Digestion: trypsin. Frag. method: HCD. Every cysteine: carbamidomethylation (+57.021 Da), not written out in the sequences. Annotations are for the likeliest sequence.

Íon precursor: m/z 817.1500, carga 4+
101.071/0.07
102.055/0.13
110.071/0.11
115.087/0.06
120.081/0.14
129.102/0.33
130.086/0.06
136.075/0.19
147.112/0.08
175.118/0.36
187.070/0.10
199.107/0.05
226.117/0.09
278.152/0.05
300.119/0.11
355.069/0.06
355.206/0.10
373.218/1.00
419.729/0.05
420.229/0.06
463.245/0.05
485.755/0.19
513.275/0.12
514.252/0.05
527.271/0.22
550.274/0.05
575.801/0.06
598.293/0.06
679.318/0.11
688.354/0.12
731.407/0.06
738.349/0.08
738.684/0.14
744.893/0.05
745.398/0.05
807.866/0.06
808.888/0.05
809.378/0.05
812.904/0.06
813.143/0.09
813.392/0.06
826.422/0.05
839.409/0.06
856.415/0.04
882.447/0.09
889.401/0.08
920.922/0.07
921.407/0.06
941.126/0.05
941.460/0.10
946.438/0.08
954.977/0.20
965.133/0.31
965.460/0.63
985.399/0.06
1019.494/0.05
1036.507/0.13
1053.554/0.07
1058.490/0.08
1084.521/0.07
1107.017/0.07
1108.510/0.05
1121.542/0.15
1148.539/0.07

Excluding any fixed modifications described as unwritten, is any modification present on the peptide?
The answer is no.

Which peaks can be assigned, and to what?
  101.071 imm(Q)
  102.055 imm(E)
  136.075 imm(Y)
  175.118 y1
  187.070 internal AD
  199.107 internal PT
  226.117 internal QP
  355.206 b6^2+
  373.218 y3
  419.729 b7^2+
  420.229 b7^2+ isotope
  463.245 b8^2+
  485.755 y9^2+
  527.271 b9^2+
  550.274 y10^2+
  575.801 b10^2+
  679.318 y12^2+
  688.354 b12^2+
  738.349 y20^3+
  738.684 y20^3+ isotope
  744.893 b13^2+
  745.398 y6
  807.866 y15^2+
  812.904 precursor-NH3^4+
  826.422 b14^2+
  882.447 y8-NH3
  889.401 y16^2+
  954.977 b17^2+
  965.133 b26^3+
  965.460 b26^3+ isotope
  1019.494 b18^2+
  1036.507 b9-NH3
  1053.554 b9
  1058.490 y19^2+
  1107.017 y20^2+
  1148.539 b20^2+

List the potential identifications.
RIRGPEESQPPQLYAADEEEAPGTRDPTR
Conf.: almost certain, 99%